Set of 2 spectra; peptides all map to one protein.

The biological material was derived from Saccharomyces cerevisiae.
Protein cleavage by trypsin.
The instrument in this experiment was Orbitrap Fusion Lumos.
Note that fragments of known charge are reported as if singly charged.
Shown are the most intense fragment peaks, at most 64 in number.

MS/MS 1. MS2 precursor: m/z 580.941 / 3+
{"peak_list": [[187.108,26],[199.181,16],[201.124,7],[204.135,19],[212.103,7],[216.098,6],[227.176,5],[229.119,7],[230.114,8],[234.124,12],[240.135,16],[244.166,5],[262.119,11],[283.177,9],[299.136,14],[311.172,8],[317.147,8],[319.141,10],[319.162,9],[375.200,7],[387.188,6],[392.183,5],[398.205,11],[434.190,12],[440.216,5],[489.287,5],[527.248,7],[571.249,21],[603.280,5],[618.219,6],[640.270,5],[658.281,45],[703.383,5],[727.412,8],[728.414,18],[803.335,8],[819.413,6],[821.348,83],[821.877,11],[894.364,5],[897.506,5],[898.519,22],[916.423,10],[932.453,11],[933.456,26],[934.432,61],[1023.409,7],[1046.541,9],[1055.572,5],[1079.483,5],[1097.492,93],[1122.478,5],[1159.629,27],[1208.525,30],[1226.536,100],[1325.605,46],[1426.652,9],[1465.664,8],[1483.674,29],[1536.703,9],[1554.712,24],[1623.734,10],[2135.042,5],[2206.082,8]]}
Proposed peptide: VSAGTVEYLYSHDDGK - 99%
Ion assignments: b2 at 187.108, TV internal at 201.124, y2 at 204.135, AGT-H2O internal at 212.103, SAG internal at 216.098, VE internal at 229.119, AGT internal at 230.114, b3-H2O at 240.135, SAGT internal at 317.147, y3 at 319.162, GTVE internal at 387.188, VEY internal at 392.183, b5-H2O at 398.205, y4 at 434.190, YLY internal at 440.216, YLYS internal at 527.248, y5 at 571.249, y6-H2O at 640.270, y6 at 658.281, y7-H2O at 803.335, y7 at 821.348, y8-H2O at 916.423, y8 at 934.432, y9-H2O at 1079.483, y9 at 1097.492, y10-H2O at 1208.525, y10 at 1226.536, y11 at 1325.605, y12 at 1426.652, y13-H2O at 1465.664, y13 at 1483.674, y14-H2O at 1536.703, y14 at 1554.712, y15-H2O at 1623.734

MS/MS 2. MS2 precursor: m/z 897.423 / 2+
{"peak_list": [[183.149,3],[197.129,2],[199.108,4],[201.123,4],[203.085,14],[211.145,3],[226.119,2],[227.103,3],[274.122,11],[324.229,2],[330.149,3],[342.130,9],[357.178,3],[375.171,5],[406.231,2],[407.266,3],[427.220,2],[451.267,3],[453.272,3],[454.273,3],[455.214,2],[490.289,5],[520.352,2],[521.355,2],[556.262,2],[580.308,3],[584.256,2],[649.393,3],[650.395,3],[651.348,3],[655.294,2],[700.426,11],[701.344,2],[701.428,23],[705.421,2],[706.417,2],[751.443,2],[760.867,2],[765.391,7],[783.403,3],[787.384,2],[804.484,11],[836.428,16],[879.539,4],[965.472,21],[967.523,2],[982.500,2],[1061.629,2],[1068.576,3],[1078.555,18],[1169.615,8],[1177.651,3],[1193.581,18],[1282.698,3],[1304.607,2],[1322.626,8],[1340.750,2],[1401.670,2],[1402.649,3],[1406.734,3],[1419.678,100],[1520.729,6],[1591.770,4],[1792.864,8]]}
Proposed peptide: AMATPEDLEANAEYIR - 99%
Ion assignments: TP internal at 199.108, b2 at 203.085, PE internal at 227.103, b3 at 274.122, PED internal at 342.130, b4 at 375.171, y3 at 451.267, PEDL internal at 455.214, y4 at 580.308, PEDLE internal at 584.256, y5 at 651.348, PEDLEA internal at 655.294, y12-H2O++ at 701.344, y13++ at 760.867, y6 at 765.391, y14-H2O++ at 787.384, y7 at 836.428, y8 at 965.472, y9 at 1078.555, y10 at 1193.581, y11-H2O at 1304.607, y11 at 1322.626, y12-H2O at 1401.670, y12-NH3 at 1402.649, y12 at 1419.678, y13 at 1520.729, y14 at 1591.770

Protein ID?
Acetyl-CoA carboxylase (ACC1, Q00955).